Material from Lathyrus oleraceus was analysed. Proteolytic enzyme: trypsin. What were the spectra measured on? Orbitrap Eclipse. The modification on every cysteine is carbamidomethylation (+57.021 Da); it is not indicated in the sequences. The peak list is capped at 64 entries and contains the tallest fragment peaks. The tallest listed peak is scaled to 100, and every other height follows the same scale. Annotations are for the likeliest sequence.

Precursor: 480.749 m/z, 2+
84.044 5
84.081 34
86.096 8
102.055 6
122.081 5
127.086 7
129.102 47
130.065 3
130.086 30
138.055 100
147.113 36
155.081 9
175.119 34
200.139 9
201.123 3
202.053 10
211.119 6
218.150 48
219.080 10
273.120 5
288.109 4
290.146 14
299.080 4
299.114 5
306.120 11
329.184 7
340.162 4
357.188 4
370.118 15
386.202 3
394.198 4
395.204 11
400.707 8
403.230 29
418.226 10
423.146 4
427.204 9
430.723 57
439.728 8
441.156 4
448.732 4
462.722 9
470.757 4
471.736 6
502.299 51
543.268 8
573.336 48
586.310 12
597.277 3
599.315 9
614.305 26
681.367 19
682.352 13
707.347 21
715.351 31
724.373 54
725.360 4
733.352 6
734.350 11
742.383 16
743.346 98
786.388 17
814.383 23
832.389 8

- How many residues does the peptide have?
  The peptide has 8 residues.

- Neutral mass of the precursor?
  In daltons, 959.483, from (m/z − 1.00728) × 2.

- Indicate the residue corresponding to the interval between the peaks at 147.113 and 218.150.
  The distance between the peaks is 71.037, which fits the residue mass of alanine (A), 71.037.

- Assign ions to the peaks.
  743.35 b6, 218.15 y2, 129.10 y1-H2O, 147.11 y1, 84.08 imm. K-NH3, 715.35 a6, 130.09 y1-NH3, 614.31 b5, 814.38 b7, 786.39 a7, 586.31 a5, 418.23 y4, 200.14 y2-H2O, 543.27 b4, 329.18 y3-H2O, 733.35 y6, 211.12 b2-NH3, 102.06 imm. E, 84.04 imm. E-H2O, 357.19 b3, 340.16 b3-NH3, 201.12 y2-NH3, 597.28 b5-NH3

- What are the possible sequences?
  AREWAEAK, 99%